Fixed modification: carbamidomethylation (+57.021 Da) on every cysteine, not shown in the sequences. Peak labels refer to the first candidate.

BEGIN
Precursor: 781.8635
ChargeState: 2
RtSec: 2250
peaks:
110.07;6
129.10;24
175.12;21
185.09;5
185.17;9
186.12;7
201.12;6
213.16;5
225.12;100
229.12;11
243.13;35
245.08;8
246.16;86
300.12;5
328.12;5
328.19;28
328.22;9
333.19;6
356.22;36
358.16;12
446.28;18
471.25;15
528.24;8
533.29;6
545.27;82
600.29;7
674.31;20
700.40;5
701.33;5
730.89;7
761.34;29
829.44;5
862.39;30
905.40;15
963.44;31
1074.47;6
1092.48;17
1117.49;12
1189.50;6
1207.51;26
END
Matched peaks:
y1 +R 175.12
y2 +A 246.16
y5 +PSD 545.27
y6 +E 674.31
y7 +S 761.34
y8 +T 862.39
y9 +T 963.44
y10 +E 1092.48
y11 +D 1207.51
b2 +(+42.01)-TV 243.13
b3 +L 356.22
b4 +D 471.25
b5 +E 600.29
b6 +T 701.33
y5-NH3 528.24
y10-H2O 1074.47
y11-H2O 1189.50
b2-H2O 225.12
a3 328.22
internal PS 185.09
internal VL-CO 185.17
internal LD-CO 201.12
internal VL 213.16
internal LD 229.12
internal DE 245.08
internal PSD 300.12
internal VLD 328.19
internal LDE 358.16
Likeliest peptide: (+42.01)-TVLDETTSEPSDAR
Assignment confidence: 99%
Alternative assignments: none in contention
Modifications: acetylation on the N-terminus | Mass error: +1.1 ppm | Intensity explained: 85% | Cleavages seen: 10 of 13 | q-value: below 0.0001 | Protein's organism: Streptomyces peucetius | Neutral mass: 1561.712 Da | Order not fixed by the main ion series: T1-V2, P10-D12

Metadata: Material from Streptomyces peucetius subsp. caesius was analysed. The digesting enzyme was trypsin. MS2 spectra: HCD, acquired on Q Exactive HF.